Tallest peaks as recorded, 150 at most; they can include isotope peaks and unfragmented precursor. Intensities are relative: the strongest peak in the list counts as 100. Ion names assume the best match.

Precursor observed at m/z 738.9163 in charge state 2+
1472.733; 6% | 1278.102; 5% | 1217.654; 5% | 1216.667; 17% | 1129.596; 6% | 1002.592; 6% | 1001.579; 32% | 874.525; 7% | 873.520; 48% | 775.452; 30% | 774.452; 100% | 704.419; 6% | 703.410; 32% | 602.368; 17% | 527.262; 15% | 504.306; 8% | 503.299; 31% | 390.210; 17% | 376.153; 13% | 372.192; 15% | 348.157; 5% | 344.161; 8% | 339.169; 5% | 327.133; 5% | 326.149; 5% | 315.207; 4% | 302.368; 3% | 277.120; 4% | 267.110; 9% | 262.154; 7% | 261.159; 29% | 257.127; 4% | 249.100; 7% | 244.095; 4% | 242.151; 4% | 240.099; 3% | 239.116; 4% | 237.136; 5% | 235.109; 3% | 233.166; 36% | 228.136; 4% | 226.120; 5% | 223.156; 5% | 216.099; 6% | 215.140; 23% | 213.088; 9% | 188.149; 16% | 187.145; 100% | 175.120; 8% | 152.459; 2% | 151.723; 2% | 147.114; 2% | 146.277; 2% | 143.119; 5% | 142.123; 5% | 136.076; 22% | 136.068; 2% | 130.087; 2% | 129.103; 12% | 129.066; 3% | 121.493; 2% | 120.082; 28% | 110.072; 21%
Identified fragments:
- y1, 175.120
- y2, 262.154
- y3, 390.210
- y4, 503.299
- y5, 602.368
- y6, 703.410
- y7, 774.452
- y8, 873.520
- y9, 1001.579
- y11, 1216.667
- b2, 261.159
- a2, 233.166
- int(SQ), 216.099
- int(QV), 228.136
- int(FS), 235.109
- int(IQ), 242.151
- int(QQ), 257.127
- int(SQQ-18), 326.149
- int(SQQ), 344.161
- immonium F, 120.082
- y4+i, 504.306
- y6+i, 704.419
- y7+i, 775.452
- y8+i, 874.525
Best candidate: IFSQQVATVIQSR - secure
Modified residues: none
Calculated mass: 1475.8096 Da
Precursor mass error: +5.7 ppm
Cleavages seen: 10 of 12
Protein: Vacuolar protein sorting-associated protein 35 (VPS35, Q96QK1)
Protein's organism: Homo sapiens
Residues the ladder does not order: I1-F2, S3-Q4

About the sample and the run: Organism: Homo sapiens. The technique used to fragment the peptides was HCD.